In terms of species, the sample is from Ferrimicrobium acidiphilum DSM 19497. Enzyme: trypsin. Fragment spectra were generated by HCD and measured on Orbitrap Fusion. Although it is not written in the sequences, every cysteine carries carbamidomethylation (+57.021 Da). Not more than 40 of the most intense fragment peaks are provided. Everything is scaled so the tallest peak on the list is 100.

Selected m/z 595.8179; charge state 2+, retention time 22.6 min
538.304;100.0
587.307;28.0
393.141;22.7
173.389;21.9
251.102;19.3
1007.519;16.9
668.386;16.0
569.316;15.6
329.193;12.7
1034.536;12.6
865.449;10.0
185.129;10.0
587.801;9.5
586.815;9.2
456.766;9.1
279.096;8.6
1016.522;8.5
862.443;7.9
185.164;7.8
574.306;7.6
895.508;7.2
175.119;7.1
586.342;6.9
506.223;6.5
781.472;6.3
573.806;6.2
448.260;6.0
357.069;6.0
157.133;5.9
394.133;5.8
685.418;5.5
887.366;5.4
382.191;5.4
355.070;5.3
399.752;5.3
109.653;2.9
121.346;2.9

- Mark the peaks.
  175.119 [y(1)], 329.193 [y(3)], 586.342 [y(5)], 685.418 [y(6)], 399.752 [y(7)++], 456.766 [y(8)++], 538.304 [y(9)++], 279.096 [b(2)], 393.141 [b(3)], 506.223 [b(4)], 862.443 [b(7)], 1016.522 [b(9)], 569.316 [y(5)-NH3], 668.386 [y(6)-NH3], 781.472 [y(7)-NH3], 895.508 [y(8)-NH3], 448.260 [y(8)-NH3++], 251.102 [a(2)], 586.815 [precursor-H2O++], 587.307 [precursor-NH3++]

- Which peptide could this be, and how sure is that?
  DYNLVTRPGR
How sure: firm, 99%

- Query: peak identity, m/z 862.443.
  The signal at m/z 862.443 is annotated b(7): the first 7 residues (DYNLVTR), charge 1+.